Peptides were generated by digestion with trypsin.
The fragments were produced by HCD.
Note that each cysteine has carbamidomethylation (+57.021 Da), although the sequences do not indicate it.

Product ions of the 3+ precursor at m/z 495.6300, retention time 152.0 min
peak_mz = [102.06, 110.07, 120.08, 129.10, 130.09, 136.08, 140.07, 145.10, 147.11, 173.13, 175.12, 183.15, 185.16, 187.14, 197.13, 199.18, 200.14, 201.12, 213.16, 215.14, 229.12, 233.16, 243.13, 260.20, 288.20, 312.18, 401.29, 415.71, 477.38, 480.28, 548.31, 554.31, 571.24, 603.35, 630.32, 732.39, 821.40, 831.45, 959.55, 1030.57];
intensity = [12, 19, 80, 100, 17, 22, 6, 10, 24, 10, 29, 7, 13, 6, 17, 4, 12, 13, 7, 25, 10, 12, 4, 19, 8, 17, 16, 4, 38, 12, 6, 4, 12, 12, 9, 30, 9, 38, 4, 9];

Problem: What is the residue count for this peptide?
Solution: The peptide has 13 residues.

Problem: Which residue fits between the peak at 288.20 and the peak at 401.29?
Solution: The residue mass of leucine or isoleucine (L/I) is 113.08, which matches the gap of 113.09.

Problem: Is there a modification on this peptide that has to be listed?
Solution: No, none to report.

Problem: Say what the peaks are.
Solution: a1 (102.06), y1 (175.12), a2 (215.14), b2 (243.13), y2 (288.20), y3 (401.29), y8++ (480.28), y5 (603.35), y6 (732.39), y7 (831.45), y8 (959.55)

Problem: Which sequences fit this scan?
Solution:
  ELVLAKVESDILR	99%

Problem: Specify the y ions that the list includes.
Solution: y1, y2, y3, y5, y6, y7 and y8.

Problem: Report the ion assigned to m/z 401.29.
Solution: The peak at m/z 401.29 comes from y3, that is, the last 3 residues (ILR), charge 1+.

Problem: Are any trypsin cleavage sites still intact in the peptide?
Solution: 1 left uncut: after K6.